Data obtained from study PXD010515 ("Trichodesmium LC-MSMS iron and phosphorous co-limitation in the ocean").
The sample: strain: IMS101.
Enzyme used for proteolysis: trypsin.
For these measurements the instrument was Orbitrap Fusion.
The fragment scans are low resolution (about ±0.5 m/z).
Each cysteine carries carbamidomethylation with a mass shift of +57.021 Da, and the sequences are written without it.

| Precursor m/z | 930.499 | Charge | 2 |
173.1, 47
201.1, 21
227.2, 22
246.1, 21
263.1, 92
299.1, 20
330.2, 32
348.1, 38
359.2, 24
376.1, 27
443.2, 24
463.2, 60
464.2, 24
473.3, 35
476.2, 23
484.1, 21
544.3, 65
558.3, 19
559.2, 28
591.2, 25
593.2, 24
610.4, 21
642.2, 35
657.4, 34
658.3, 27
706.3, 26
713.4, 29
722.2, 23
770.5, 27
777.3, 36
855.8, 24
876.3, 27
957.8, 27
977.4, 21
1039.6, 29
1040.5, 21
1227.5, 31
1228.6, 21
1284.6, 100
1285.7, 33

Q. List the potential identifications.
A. {"TVM[+15.9949]DIGGNQGTLIANIVK": "99%"}

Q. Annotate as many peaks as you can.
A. a2 at 173.1, b2 at 201.1, y2 at 246.1, b3-H2O at 330.2, b3 at 348.1, y3 at 359.2, b4 at 463.2, b4 13C at 464.2, y4 at 473.3, y5 at 544.3, b5-H2O at 558.3, b5-NH3 at 559.2, y6 at 657.4, y7 at 770.5, y10-NH3 at 1039.6, y10-NH3 13C at 1040.5, y12 at 1227.5, y12 13C at 1228.6, y13 at 1284.6, y13 13C at 1285.7

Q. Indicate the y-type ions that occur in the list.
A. y2, y3, y4, y5, y6, y7, y12 and y13.